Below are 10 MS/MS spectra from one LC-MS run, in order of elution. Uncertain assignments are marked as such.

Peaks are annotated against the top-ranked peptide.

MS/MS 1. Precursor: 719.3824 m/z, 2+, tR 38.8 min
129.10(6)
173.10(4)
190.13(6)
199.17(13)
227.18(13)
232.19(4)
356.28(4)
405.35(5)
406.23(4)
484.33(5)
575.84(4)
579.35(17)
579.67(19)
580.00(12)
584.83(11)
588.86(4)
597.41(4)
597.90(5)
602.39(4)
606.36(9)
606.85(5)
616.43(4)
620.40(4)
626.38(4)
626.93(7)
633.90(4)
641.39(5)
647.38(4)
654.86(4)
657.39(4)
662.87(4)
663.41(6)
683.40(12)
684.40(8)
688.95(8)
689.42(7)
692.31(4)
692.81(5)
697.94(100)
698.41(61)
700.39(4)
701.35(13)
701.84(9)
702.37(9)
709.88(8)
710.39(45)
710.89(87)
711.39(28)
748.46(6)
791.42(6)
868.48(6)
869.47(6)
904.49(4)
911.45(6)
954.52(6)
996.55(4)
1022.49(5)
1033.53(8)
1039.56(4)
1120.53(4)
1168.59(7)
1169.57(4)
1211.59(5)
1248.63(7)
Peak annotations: -
Leading candidate: not identified

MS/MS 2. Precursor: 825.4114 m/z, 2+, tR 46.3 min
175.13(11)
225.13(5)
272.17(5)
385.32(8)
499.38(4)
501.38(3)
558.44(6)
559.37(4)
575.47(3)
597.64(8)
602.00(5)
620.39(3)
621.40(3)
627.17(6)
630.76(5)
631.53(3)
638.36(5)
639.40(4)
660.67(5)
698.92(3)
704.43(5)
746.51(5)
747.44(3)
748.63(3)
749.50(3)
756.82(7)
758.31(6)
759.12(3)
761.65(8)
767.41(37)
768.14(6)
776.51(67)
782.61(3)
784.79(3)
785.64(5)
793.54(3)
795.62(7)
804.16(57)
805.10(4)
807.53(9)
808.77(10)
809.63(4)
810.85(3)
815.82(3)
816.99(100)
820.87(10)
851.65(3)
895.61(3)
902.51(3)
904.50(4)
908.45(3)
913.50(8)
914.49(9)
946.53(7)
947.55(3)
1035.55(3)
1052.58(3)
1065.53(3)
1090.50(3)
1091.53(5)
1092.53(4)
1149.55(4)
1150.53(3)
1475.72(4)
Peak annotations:
* 175.13 = y1
* 558.44 = b5-NH3
* 272.17 = b3
* 704.43 = b6
* 1149.55 = b10
* 1035.55 = b9
* 501.38 = y4
* 1150.53 = b10+i
Leading candidate: [Carbamyl]-GGNRFEPYANPTKR
Conf.: 0.70
Close rivals: other, probability 0.30

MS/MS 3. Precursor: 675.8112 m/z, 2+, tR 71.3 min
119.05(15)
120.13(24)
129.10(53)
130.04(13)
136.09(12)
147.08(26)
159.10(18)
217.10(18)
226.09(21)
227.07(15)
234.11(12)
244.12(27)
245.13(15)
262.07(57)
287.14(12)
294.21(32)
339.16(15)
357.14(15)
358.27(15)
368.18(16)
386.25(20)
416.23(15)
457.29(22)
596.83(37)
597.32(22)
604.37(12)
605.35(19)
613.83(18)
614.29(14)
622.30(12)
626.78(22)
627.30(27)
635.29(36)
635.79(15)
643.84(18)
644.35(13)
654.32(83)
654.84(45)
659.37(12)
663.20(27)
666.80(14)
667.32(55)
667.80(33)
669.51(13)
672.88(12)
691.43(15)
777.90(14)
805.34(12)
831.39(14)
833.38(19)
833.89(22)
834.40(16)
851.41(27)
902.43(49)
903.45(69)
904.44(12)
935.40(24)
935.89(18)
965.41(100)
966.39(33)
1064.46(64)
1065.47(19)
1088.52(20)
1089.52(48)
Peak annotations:
* 965.41 = y7
* 1064.46 = y8
* 129.10 = y1-H2O
* 596.83 = y9^2
* 966.39 = y7+i
* 294.21 = y2
* 851.41 = y6
* 147.08 = y1
* 120.13 = F immonium
* 457.29 = y3
* 386.25 = b3
* 833.38 = y6-H2O
* 1065.47 = y8+i
* 159.10 = b1
* 368.18 = b3-H2O
* 691.43 = y5
* 358.27 = a3
* 666.80 = p-H2O^2
* 136.09 = Y immonium
* 604.37 = y4
* 287.14 = b2
Leading candidate: [Carbamyl]-DKVNC[Carbamidomethyl]SFYFK
Conf.: 0.85
Close rivals: other, probability 0.15
Elemental formula: C61H87N15O18S; Bonds covered: 9 of 9

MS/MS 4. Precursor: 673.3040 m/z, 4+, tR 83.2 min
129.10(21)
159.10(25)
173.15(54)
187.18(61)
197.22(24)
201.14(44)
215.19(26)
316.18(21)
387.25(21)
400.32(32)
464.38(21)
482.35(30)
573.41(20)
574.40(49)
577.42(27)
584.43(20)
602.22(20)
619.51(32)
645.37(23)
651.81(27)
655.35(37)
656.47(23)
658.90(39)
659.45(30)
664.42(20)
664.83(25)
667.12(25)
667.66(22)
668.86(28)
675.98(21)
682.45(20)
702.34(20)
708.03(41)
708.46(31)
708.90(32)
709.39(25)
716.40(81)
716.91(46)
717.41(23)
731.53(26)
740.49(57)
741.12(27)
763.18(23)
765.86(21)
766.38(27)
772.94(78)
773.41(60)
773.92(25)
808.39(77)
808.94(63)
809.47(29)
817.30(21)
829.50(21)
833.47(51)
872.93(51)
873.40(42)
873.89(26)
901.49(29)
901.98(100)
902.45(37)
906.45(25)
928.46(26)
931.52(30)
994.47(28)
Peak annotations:
* 716.40 = y12^2
* 772.94 = y13^2
* 808.39 = y14^2
* 173.15 = a2
* 872.93 = y15^2
* 833.47 = b14-H2O^2
* 201.14 = b2
* 658.90 = y11^2
* 901.49 = y8-H2O
* 994.47 = y17^2
* 668.86 = p-H2O^4
* 577.42 = y10^2
* 159.10 = W immonium
* 387.25 = b4
* 817.30 = b7
* 573.41 = b5 or b10^2
* 702.34 = b6
Leading candidate: AEGEWEDQEALDYFSDKESGKQK with an M+1 precursor
Conf.: 0.99
Elemental formula: C116H169N29O45; Bonds covered: 10 of 22; From protein: Bcl-2-associated transcription factor 1 (BCLAF1, Q9NYF8); Protein positions: 371-393

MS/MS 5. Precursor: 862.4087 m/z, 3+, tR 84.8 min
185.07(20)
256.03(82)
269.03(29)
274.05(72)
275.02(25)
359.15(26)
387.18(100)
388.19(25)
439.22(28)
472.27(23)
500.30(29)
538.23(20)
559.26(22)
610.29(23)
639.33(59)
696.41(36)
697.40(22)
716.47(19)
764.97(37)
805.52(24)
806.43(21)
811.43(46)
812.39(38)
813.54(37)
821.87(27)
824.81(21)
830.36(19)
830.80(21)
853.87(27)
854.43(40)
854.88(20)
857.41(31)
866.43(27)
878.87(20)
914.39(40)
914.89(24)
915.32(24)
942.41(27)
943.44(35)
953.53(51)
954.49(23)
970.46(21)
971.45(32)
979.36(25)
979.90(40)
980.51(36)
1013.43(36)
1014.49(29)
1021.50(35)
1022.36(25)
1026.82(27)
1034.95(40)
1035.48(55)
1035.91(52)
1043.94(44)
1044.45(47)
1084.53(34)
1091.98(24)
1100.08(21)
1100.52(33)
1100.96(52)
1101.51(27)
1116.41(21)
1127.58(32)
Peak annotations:
* 387.18 = b4
* 274.05 = b3
* 811.43 = y7
* 1043.94 = y19^2
* 979.90 = y18^2
* 914.39 = y17^2
* 1013.43 = y9
* 696.41 = y6
* 1127.58 = b21^2
* 500.30 = b5
* 1014.49 = y9+i
* 942.41 = y8
* 359.15 = a4
* 388.19 = b4+i
* 610.29 = b6-H2O
* 559.26 = y5
* 1100.08 = y20^2
* 1116.41 = b11
* 970.46 = y18-H2O^2
* 185.07 = b2-H2O
* 878.87 = y16^2 or b17-H2O^2
* 830.36 = b8
Leading candidate: DSALIQMADGNQSQLAMN[Deamidated]HLNGQK
Conf.: 0.55
Close rivals: DSALIQMADGNQSQLAMNHLN[Deamidated]GQK, probability 0.40
The fragments leave the site open.
From protein: Polypyrimidine tract-binding protein 2 (PTBP2, Q9UKA9); Protein positions: 376-399

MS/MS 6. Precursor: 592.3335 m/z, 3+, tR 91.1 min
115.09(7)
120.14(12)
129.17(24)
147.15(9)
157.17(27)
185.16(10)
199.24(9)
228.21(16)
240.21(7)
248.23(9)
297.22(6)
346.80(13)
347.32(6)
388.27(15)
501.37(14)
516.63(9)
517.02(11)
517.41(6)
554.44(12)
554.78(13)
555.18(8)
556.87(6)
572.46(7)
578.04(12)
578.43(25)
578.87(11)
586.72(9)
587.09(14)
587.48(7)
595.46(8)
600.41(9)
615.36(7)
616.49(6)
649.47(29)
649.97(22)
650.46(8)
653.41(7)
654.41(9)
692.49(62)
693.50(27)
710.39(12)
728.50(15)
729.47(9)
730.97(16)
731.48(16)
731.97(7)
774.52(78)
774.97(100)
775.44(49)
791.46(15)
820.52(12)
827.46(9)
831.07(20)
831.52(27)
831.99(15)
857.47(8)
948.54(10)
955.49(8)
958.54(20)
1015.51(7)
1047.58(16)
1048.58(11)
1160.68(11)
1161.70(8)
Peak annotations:
* 774.52 = y13^2
* 692.49 = y6
* 649.47 = y11^2
* 693.50 = y6+i
* 578.43 = y5-NH3
* 129.17 = y1-H2O
* 831.07 = y14^2
* 730.97 = y12^2
* 228.21 = b2
* 1047.58 = y9
* 728.50 = b6
* 346.80 = y6^2
* 710.39 = b6-H2O
* 120.14 = F immonium
* 820.52 = y7
* 517.02 = y13^3
* 1160.68 = y10
* 1048.58 = y9+i
* 948.54 = y8
* 586.72 = p-H2O^3
* 827.46 = b7
* 147.15 = y1
* 248.23 = y2
* 595.46 = y5
* 1161.70 = y10+i
* 955.49 = b8
* 115.09 = b1
* 615.36 = b5
* 297.22 = b3-H2O
Leading candidate: [Carbamyl]-AISYHLVQKPFSLTK
Conf.: 0.90
Elemental formula: C83H131N21O22; Bonds covered: 12 of 14; From protein: FAST kinase domain-containing protein 4 (TBRG4, Q969Z0); Protein positions: 278-292

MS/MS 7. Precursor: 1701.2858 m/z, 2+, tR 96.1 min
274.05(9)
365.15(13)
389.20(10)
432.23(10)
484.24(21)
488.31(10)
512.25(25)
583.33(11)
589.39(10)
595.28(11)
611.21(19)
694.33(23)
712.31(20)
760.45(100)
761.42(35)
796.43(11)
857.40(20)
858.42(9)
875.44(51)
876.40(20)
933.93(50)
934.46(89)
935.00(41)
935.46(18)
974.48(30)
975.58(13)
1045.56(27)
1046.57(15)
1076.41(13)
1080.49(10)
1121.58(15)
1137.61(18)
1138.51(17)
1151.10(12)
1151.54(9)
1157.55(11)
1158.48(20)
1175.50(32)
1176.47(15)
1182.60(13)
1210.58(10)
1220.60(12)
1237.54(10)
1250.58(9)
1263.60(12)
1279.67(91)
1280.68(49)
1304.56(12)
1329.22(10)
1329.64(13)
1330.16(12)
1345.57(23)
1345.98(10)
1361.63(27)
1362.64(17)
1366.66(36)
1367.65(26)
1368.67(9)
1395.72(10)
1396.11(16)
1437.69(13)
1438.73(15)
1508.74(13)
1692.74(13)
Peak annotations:
* 760.45 = y7
* 1279.67 = y12
* 934.46 = a8
* 875.44 = y8
* 1280.68 = y12+i
* 1366.66 = y13
* 761.42 = y7+i
* 1175.50 = b10
* 974.48 = y9
* 1045.56 = y10
* 1367.65 = y13+i
* 512.25 = b4
* 694.33 = b6-H2O
* 484.24 = a4
* 1158.48 = b10-NH3
* 712.31 = b6
* 857.40 = b7-H2O or y8-H2O
* 876.40 = y8+i
* 611.21 = b5
* 1396.11 = y27^2
* 1046.57 = y10+i
* 1176.47 = b10+i
* 1076.41 = b9
* 1182.60 = y11
* 975.58 = y9+i
* 365.15 = b3
* 1508.74 = y15
* 1437.69 = y14
* 1263.60 = y25^2 or b24^2
* 1304.56 = b11
* 1157.55 = b10-H2O
* 583.33 = a5
* 488.31 = y4
* 389.20 = y3
* 589.39 = y5
Leading candidate: C[Carbamidomethyl]FGFVTYSNVEEADAAMAASPHAVDGNTVELK with an M+1 precursor
Conf.: 0.99
Elemental formula: C147H222N38O51S2; Bonds covered: 19 of 31; From protein: Heterogeneous nuclear ribonucleoprotein A0 (HNRNPA0, Q13151); Protein positions: 49-80

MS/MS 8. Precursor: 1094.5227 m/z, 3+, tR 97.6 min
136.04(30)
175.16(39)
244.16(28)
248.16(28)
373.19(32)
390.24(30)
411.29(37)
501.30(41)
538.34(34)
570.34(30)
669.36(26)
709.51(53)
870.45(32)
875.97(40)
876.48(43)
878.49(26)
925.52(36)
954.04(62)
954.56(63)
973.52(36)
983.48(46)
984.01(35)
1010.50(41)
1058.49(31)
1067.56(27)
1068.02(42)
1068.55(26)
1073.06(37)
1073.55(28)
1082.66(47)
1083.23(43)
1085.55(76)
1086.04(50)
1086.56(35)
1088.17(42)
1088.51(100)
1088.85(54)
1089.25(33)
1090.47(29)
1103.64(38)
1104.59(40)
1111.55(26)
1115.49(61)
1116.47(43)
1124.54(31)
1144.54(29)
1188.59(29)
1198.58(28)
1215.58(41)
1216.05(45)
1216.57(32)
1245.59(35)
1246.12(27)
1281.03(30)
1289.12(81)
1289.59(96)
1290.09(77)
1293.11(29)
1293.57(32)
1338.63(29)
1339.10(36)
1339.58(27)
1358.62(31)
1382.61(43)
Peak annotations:
* 1088.51 = p-H2O^3
* 1289.59 = y23^2
* 1085.55 = y9
* 954.04 = y17^2
* 709.51 = y6
* 1382.61 = y25^2
* 1010.50 = y18^2
* 875.97 = y15^2
* 175.16 = y1
* 411.29 = y3
* 925.52 = y8
* 1339.10 = y24^2
* 1245.59 = y22^2
* 1358.62 = y11
* 1124.54 = y20^2
* 390.24 = b3
* 1188.59 = y21^2
* 1198.58 = y10
* 248.16 = a2
* 1067.56 = y19^2 or y9-H2O
Leading candidate: QFNQSVSNELNIGVGTSFC[Carbamidomethyl]LC[Carbamidomethyl]TDGQLHVR with an M+1 precursor
Conf.: 0.85
Close rivals: QFNQSVSNELN[Deamidated]IGVGTSFC[Carbamidomethyl]LC[Carbamidomethyl]TDGQLHVR, probability 0.10
Either deamidation, or the instrument picked a heavier isotope.
Elemental formula: C138H218N42O47S2; Bonds covered: 17 of 28; From protein: Epithelial splicing regulatory protein 1 (ESRP1, Q6NXG1); Protein positions: 87-115

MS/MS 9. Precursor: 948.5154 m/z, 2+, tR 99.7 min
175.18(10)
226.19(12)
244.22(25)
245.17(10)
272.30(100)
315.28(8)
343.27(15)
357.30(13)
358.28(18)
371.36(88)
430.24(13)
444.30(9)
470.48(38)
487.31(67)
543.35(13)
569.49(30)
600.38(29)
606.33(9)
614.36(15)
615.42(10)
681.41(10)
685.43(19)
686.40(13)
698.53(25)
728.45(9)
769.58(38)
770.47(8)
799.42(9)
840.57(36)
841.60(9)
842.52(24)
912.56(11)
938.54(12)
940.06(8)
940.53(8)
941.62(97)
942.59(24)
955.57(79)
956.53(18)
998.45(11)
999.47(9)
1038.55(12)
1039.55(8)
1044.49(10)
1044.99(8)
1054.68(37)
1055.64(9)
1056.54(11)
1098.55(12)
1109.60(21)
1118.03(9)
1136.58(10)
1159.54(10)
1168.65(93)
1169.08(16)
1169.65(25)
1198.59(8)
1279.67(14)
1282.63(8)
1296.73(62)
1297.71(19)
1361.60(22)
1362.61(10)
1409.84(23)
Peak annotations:
* 272.30 = y2
* 941.62 = y9
* 1168.65 = y11
* 371.36 = y3
* 955.57 = b8
* 487.31 = b4
* 1296.73 = y12
* 470.48 = y4
* 769.58 = y7
* 1054.68 = y10
* 840.57 = y8
* 569.49 = y5
* 600.38 = b5
* 698.53 = y6
* 244.22 = b2
* 942.59 = y9+i
* 842.52 = b7
* 1409.84 = y13
* 1109.60 = b10-H2O
* 1297.71 = y12+i
* 358.28 = b3
* 956.53 = b8+i
* 1038.55 = b9-H2O
* 226.19 = b2-H2O
* 938.54 = b8-NH3
* 1056.54 = b9
* 681.41 = y6-NH3
* 175.18 = y1
* 728.45 = b6
* 841.60 = y8+i
* 1055.64 = y10+i
* 1198.59 = b11
* 770.47 = y7+i
Leading candidate: [Carbamyl]-TVNELQNLTAAEVVVPR
Conf.: 0.80
Close rivals: other, probability 0.20

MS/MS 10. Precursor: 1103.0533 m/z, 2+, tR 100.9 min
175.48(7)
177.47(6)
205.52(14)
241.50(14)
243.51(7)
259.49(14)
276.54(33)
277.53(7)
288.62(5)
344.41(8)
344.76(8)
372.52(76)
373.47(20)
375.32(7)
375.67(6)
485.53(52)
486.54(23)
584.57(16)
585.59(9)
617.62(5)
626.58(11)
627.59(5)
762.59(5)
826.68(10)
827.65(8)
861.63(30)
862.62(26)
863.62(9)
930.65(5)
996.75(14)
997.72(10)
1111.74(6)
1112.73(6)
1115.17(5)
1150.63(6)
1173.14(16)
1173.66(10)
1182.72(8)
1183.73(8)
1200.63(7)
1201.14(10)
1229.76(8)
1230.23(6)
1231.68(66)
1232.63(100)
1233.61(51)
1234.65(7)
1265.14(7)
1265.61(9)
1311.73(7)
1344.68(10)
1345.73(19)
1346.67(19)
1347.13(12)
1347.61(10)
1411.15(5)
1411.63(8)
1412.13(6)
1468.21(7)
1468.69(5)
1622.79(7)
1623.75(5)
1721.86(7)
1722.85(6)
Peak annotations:
* 372.52 = b3
* 1231.68 = y10
* 485.53 = b4
* 861.63 = b7
* 486.54 = b4+i
* 373.47 = b3+i
* 584.57 = b5
* 241.50 = b2-H2O
* 259.49 = b2
* 1344.68 = y11
* 1182.72 = b10-NH3
* 344.41 = a3
* 1183.73 = b10-NH3+i
* 175.48 = y1
* 288.62 = y2
Leading candidate: [Carbamyl]-TNLIVNYLPQNMTQDELR
Conf.: 0.40
Close rivals: other, probability 0.60

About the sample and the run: The sample under study is from Homo sapiens. Digested with trypsin. Fragmentation was carried out by HCD, with Orbitrap Fusion Lumos as the instrument. Expect fragment mass errors of up to 0.5 m/z.